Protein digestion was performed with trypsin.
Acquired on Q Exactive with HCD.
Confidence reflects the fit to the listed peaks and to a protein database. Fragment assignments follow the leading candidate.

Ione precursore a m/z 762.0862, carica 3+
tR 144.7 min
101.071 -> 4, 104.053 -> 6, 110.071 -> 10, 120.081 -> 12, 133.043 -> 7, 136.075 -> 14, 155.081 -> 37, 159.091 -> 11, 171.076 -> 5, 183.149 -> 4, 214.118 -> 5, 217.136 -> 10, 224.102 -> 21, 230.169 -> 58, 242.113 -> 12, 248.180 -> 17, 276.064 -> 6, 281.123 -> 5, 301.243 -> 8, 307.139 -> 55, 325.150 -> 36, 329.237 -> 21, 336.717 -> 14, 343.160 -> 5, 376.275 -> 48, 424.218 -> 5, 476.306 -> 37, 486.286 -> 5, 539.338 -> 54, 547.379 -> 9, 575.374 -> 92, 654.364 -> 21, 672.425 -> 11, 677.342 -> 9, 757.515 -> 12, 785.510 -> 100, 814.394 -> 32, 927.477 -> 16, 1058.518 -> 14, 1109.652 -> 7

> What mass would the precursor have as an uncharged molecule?
(m/z − 1.00728) × 3 = 2283.237 Da.

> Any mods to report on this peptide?
Yes, the following: a TMT 6/10/11-plex tag on the N-terminus, carbamidomethylation on C13 and a TMT 6/10/11-plex tag on K16.

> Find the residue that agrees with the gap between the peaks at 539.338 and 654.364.
The gap comes to 115.026. The residue that fits is aspartate (D), residue mass 115.027.

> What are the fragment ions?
{"y_1 +K[TMT6plex]": 376.275, "y_2 +Y": 539.338, "y_3 +D": 654.364, "y_4 +C[Carbamidomethyl]": 814.394, "y_5 +L": 927.477, "y_6 +M": 1058.518, "b_1 +[TMT6plex]-V": 329.237, "b_2 +F": 476.306, "b_3 +V": 575.374, "b_4 +P": 672.425, "b_5 +L": 785.510, "b_9-18": 1109.652, "a_1": 301.243, "a_3": 547.379, "a_5": 757.515, "int(PG)": 155.081, "int(PGS-18)": 224.102, "int(PGS)": 242.113, "int(C[Carbamidomethyl]D)": 276.064, "int(PGST)": 343.160, "imm. M": 104.053, "imm. F": 120.081, "imm. C(cam)": 133.043, "imm. Y": 136.075, "tag ion": 230.169}

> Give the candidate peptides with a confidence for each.
1. [TMT6plex]-VFVPLPGSTVMLC[Carbamidomethyl]DYK[TMT6plex], probability 99%

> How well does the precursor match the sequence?
Compared with the calculated m/z (762.0877), the error amounts to -2.0 ppm.

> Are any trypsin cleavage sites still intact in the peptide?
Zero missed sites.

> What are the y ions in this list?
y1, y2, y3, y4, y5 and y6.